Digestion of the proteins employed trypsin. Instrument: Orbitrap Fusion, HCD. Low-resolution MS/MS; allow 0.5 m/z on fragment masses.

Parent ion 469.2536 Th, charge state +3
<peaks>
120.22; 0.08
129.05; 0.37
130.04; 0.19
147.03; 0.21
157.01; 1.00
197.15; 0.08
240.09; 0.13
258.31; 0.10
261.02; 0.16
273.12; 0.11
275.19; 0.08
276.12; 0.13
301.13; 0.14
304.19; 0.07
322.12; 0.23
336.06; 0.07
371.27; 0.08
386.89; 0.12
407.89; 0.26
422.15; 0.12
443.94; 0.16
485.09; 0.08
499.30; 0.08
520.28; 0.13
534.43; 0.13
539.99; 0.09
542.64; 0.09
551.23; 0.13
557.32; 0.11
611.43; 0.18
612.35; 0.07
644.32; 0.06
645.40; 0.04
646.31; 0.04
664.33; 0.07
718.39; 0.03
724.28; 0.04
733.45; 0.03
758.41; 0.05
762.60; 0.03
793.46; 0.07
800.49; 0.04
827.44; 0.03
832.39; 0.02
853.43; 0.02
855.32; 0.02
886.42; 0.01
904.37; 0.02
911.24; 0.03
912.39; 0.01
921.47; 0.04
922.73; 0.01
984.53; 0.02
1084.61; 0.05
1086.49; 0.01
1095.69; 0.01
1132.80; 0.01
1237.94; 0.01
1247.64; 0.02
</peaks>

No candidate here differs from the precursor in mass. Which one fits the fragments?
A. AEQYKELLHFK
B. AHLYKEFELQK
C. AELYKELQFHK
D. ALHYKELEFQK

ALHYKELEFQK, choice D.

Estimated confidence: almost certain
Ions assigned: y1-H2O = 129.05 | y1 = 147.03 | a2 = 157.01 | y2 = 275.19 | y4++ = 276.12 | b3-H2O = 304.19 | b3 = 322.12 | y9+++ = 407.89 | y3 = 422.15 | b4 = 485.09 | y8++ = 542.64 | y4 = 551.23 | b9-H2O++ = 557.32 | y9++ = 611.43 | y5-H2O = 646.31 | y5 = 664.33 | b6-H2O = 724.28 | y6 = 793.46 | b7 = 855.32 | y7-NH3 = 904.37 | y7 = 921.47 | b8 = 984.53 | y8 = 1084.61